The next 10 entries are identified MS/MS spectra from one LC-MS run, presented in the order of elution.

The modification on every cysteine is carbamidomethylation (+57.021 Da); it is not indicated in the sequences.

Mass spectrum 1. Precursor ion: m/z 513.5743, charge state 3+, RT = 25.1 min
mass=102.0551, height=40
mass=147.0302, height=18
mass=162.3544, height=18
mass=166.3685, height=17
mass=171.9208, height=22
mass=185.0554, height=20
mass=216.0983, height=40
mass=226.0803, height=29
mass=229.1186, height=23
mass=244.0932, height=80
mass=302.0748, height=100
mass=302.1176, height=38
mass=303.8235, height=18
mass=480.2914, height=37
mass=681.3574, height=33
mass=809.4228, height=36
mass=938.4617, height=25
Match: NEVEEEGASNPHVK
Match confidence: probable, 90%
Next best: none found
Chemical formula: C63H99N19O26
Fragment annotation:
ion	m/z
b2	244.0932
immonium E	102.0551
a2	216.0983
y4	480.2914
y8	809.4228
y6	681.3574
b2-H2O	226.0803
y9	938.4617
internal-EV	229.1186

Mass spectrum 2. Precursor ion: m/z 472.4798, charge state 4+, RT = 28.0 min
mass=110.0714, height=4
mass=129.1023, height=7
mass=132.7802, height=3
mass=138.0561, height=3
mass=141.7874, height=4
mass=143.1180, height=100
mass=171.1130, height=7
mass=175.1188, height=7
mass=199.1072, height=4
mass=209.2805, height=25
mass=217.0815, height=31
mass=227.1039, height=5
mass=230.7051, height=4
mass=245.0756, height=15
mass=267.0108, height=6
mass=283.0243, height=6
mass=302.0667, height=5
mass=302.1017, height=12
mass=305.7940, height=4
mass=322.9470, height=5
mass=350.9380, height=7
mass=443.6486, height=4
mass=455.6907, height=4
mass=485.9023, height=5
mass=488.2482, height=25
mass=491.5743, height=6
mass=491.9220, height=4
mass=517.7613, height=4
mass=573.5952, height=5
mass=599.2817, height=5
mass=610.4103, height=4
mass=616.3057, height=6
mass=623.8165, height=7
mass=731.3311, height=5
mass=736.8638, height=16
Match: GIDEPEHHKLDQPTDR
Match confidence: probable, 90%
Next best: none found
Chemical formula: C79H123N25O29
Fragment annotation:
ion	m/z
a2	143.1180
internal-TD	217.0815
y4	488.2482
y12++	736.8638
internal-DE	245.0756
b2	171.1130
y1	175.1188
y10++	623.8165
y12+++	491.5743
y5	616.3057
y6	731.3311
internal-EP	227.1039
y5-NH3	599.2817
internal-PT	199.1072
immonium H	110.0714

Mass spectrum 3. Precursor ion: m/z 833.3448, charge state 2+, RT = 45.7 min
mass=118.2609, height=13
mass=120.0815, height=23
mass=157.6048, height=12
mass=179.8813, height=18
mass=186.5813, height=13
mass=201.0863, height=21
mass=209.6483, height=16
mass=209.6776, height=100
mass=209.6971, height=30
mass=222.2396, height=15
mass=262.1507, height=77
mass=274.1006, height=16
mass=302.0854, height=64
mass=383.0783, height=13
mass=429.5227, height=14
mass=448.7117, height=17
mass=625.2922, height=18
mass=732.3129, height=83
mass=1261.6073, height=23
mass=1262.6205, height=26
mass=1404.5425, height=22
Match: SDAMYSDRDFSESR
Match confidence: probable, 90%
Next best: none found
Chemical formula: C67H100N20O28S
Fragment annotation:
ion	m/z
y12++	732.3129
y2	262.1507
immonium F	120.0815
b12	1404.5425
y5	625.2922
y7++	448.7117
b3	274.1006

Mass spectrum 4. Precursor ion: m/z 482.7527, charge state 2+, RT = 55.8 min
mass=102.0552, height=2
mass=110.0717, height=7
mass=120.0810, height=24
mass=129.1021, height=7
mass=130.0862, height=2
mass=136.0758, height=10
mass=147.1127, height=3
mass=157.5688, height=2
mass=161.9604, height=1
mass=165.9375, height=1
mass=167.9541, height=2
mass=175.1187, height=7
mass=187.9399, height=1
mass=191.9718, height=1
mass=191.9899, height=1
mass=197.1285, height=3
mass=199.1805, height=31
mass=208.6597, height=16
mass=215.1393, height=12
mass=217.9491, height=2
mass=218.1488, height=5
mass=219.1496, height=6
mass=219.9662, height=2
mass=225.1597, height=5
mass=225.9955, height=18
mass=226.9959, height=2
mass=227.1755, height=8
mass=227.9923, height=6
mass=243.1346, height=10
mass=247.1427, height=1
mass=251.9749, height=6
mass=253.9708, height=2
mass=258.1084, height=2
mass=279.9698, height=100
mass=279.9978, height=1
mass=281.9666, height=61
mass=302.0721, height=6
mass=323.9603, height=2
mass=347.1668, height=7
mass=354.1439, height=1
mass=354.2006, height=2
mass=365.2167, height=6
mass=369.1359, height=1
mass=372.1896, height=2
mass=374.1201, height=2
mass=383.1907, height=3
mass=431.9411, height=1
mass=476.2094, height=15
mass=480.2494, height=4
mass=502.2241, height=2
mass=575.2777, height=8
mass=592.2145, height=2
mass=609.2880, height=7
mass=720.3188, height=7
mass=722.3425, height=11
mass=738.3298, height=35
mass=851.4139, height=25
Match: ILEEDFAK
Match confidence: confident, 99%
Next best: none found
Chemical formula: C44H69N9O15
Fragment annotation:
ion	m/z
y6	738.3298
a2	199.1805
y7	851.4139
immonium F	120.0810
b2	227.1755
y1-H2O	129.1021
y6-H2O	720.3188
y5	609.2880
y3	365.2167
y2	218.1488
y4	480.2494
y1	147.1127
immonium E	102.0552
internal-EED	374.1201
y1-NH3	130.0862

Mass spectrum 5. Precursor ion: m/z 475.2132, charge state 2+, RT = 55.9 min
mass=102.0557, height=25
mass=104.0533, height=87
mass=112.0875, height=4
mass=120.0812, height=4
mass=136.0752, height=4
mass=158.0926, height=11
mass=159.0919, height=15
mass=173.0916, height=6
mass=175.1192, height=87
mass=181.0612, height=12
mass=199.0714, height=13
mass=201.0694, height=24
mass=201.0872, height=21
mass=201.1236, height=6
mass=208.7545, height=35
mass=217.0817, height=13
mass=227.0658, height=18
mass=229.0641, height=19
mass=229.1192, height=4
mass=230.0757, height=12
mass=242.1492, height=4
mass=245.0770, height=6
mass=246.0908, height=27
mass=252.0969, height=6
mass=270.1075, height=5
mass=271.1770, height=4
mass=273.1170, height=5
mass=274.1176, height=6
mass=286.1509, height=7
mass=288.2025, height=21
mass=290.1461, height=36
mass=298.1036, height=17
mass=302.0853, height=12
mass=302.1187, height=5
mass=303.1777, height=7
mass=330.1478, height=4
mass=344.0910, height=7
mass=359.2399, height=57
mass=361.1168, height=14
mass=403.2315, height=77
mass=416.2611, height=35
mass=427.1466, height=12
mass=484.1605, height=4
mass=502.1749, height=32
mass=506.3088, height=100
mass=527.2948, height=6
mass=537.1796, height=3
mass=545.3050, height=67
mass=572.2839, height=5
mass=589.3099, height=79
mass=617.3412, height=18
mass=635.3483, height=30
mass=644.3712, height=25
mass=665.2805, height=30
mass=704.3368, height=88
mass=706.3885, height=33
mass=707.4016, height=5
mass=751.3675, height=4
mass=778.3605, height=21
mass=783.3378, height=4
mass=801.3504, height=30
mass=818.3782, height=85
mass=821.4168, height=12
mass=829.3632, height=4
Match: MNDWIDR
Match confidence: confident, 99%
Next best: none found
Chemical formula: C40H60N12O13S
Fragment annotation:
ion	m/z
y5	704.3368
y1	175.1192
immonium M	104.0533
y6	818.3782
y4	589.3099
y3	403.2315
y2	290.1461
y6-NH3	801.3504
b2	246.0908
b2-NH3	229.0641
immonium W	159.0919
b3	361.1168
internal-ND	230.0757
y1-NH3	158.0926
y4-H2O++	286.1509
b3-NH3	344.0910
internal-ID-CO	201.1236
y2-NH3	273.1170
y4-NH3	572.2839
internal-ID	229.1192
immonium R-NH3	112.0875
Probable second peptide in the scan: EDAEFALR, charge 2, m/z 475.73; its peaks: b2 245.0770, y2 288.2025, y3 359.2399, y4 506.3088, y5 635.3483, y6 706.3885, y7 821.4168

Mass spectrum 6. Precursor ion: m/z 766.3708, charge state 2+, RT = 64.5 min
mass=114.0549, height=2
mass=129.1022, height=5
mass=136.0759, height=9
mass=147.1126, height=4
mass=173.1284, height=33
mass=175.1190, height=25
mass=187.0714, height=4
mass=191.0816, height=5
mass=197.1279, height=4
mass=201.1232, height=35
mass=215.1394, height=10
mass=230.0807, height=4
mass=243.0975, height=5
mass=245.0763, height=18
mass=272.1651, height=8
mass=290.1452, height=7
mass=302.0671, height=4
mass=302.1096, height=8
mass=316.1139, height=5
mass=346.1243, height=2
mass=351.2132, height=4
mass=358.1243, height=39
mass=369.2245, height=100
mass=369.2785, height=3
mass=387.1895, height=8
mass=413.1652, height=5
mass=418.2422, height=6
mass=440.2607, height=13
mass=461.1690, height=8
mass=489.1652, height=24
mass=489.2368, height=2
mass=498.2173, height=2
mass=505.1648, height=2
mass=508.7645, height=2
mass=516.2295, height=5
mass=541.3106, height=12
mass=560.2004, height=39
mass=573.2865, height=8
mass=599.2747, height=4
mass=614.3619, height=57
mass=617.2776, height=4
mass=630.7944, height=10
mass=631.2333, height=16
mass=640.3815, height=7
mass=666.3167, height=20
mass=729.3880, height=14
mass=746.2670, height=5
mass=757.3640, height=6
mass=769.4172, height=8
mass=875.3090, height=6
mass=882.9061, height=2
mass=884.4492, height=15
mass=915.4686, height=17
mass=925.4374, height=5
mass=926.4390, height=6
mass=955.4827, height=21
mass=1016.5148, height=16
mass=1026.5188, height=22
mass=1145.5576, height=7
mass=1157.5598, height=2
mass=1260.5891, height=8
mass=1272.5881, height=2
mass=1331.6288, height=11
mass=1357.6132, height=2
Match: SLADETWDPVKDR
Match confidence: confident, 99%
Next best: none found
Chemical formula: C66H102N18O24
Fragment annotation:
ion	m/z
y5	614.3619
b2	201.1232
a2	173.1284
y1	175.1190
y11++	666.3167
internal-DE	245.0763
y7	915.4686
y8	1016.5148
y6	729.3880
y11	1331.6288
y10++	630.7944
b3	272.1651
y10	1260.5891
y9++	573.2865
b4	387.1895
y2	290.1452
y9	1145.5576
y3	418.2422
parent-H2O++	757.3640
b5	516.2295
internal-ADE	316.1139
b6	617.2776
b6-H2O	599.2747
internal-PV	197.1279
internal-AD	187.0714
y8++	508.7645
internal-DET	346.1243
b5-H2O	498.2173
b12	1357.6132

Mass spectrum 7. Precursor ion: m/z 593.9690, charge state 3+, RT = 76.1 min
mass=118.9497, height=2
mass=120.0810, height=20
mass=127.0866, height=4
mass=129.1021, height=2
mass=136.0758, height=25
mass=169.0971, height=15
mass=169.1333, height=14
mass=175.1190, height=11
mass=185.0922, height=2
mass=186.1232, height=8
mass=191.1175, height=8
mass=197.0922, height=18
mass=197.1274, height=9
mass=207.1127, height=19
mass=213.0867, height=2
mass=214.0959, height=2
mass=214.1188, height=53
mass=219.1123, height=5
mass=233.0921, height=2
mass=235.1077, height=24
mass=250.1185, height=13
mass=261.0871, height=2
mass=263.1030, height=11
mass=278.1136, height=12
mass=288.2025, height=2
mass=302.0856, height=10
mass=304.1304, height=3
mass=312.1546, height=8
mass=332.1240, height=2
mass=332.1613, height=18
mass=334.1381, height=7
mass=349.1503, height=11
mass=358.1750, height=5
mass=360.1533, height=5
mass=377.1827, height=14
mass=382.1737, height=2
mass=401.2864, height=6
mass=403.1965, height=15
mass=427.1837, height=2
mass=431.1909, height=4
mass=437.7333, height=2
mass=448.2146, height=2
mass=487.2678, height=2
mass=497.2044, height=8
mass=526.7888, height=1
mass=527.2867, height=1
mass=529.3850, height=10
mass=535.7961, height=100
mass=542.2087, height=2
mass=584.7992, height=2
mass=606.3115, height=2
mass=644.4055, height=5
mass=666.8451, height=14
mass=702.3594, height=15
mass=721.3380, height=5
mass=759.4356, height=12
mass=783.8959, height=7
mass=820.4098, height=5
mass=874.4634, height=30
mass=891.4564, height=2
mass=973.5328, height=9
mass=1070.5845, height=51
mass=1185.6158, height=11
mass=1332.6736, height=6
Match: VNYAFDPVDDDKIIR
Match confidence: confident, 99%
Next best: none found
Chemical formula: C80H122N20O26; Organism: Arabidopsis thaliana
Fragment annotation:
ion	m/z
y9++	535.7961
b2	214.1188
y9	1070.5845
y7	874.4634
immonium Y	136.0758
internal-YA	235.1077
immonium F	120.0810
internal-YA-CO	207.1127
b2-NH3	197.0922
y12++	702.3594
b3	377.1827
y11++	666.8451
internal-PV-CO	169.1333
internal-NY-CO	250.1185
internal-NY	278.1136
y6	759.4356
internal-NYA	349.1503
y10	1185.6158
internal-FD	263.1030
y1	175.1190
y4	529.3850
internal-PV	197.1274
y8	973.5328
a2	186.1232
internal-AF-CO	191.1175
internal-DPV	312.1546
internal-YAFD	497.2044
internal-AFD	334.1381
y13++	783.8959
y3	401.2864
y11	1332.6736
internal-AF	219.1123
y5	644.4055
b3-NH3	360.1533
b4-NH3	431.1909
internal-DP	213.0867
internal-DPVD	427.1837
y2	288.2025
internal-DP-CO	185.0922
internal-PVDDD	542.2087
internal-YAF	382.1737
y7++	437.7333
y10-NH3++	584.7992
y8++	487.2678
b4	448.2146
y9-NH3++	527.2867
y9-H2O++	526.7888

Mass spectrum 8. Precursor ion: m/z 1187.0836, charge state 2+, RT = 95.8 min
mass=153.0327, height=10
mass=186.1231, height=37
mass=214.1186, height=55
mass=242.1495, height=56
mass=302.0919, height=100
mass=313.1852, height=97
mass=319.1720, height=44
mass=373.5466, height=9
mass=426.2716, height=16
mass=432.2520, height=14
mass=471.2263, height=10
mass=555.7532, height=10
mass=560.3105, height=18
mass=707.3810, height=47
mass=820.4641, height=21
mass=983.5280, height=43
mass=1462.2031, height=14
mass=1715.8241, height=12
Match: LQLSDTSEDSSNIYIFQISGR
Match confidence: probable, 90%
Next best: none found
Chemical formula: C102H161N27O38
Fragment annotation:
ion	m/z
b2	242.1495
y6	707.3810
y3	319.1720
y8	983.5280
y7	820.4641
y5	560.3105
y4	432.2520
y15	1715.8241

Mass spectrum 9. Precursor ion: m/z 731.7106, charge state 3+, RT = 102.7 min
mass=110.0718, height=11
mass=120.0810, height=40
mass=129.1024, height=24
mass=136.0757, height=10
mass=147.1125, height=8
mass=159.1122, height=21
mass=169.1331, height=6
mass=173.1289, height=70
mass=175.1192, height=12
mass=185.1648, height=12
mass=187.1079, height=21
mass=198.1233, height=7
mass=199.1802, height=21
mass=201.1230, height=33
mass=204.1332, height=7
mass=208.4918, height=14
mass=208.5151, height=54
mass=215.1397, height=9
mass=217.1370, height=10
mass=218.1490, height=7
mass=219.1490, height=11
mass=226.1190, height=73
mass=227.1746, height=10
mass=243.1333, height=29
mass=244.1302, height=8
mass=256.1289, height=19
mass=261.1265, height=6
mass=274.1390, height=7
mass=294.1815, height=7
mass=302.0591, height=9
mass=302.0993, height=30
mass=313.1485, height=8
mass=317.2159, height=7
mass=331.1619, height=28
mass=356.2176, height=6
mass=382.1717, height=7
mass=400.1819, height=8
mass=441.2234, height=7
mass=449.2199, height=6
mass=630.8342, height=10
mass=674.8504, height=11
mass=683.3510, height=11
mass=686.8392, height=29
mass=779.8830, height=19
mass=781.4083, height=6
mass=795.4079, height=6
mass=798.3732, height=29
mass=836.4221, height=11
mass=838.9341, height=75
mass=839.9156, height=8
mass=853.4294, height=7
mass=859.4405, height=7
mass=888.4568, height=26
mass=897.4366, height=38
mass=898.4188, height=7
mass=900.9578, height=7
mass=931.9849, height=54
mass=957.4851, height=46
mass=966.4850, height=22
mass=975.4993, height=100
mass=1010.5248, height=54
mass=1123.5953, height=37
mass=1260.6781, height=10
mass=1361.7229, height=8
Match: GSVSSVSDITHIIVDEIHER
Match confidence: confident, 99%
Next best: none found
Chemical formula: C93H153N27O34
Fragment annotation:
ion	m/z
y17++	975.4993
y14++	838.9341
b3-H2O	226.1190
y8	1010.5248
y16++	931.9849
y7	897.4366
y9	1123.5953
internal-EI	243.1333
y6	798.3732
b4	331.1619
y15++	888.4568
y17-H2O++	966.4850
internal-SV	187.1079
internal-SV-CO	159.1122
internal-II-CO	199.1802
internal-SVS-H2O	256.1289
y1	175.1192
y5	683.3510
immonium H	110.0718
y10++	630.8342
y10	1260.6781
internal-II	227.1746
internal-IT	215.1397
b4-H2O	313.1485
b3	244.1302
b5-H2O	400.1819
y11	1361.7229
y3	441.2234
internal-SVS	274.1390
y13++	795.4079
y7++	449.2199

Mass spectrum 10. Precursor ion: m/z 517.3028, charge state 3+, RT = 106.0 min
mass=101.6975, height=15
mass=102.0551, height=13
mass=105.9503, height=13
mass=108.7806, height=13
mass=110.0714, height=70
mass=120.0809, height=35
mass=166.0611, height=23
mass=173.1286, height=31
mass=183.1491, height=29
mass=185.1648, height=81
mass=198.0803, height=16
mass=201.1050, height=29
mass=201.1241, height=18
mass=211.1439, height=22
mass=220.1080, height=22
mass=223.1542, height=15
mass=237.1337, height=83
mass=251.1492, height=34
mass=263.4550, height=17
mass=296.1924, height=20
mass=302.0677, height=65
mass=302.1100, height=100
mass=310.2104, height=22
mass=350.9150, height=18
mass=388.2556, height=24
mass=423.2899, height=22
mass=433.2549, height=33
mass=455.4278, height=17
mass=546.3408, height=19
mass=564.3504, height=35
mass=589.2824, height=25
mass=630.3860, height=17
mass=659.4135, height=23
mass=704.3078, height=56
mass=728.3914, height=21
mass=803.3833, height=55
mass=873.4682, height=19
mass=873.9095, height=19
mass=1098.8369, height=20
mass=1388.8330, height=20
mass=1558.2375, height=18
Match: HIISLLDQIEGIAK
Match confidence: probable, 90%
Next best: none found
Chemical formula: C70H120N18O21
Fragment annotation:
ion	m/z
immonium H	110.0714
b5	564.3504
b2	251.1492
b4-H2O	433.2549
y4	388.2556
y8	873.4682
b5-H2O	546.3408
y2-NH3	201.1241
y6	630.3860
a2	223.1542
immonium E	102.0551

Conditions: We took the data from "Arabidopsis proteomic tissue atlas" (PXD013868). Sample origin: Arabidopsis thaliana. Recorded for this sample: strain: Columbia-0; genotype: wild type. Protease for the digest: trypsin. How were the spectra acquired? On Q Exactive HF, using HCD.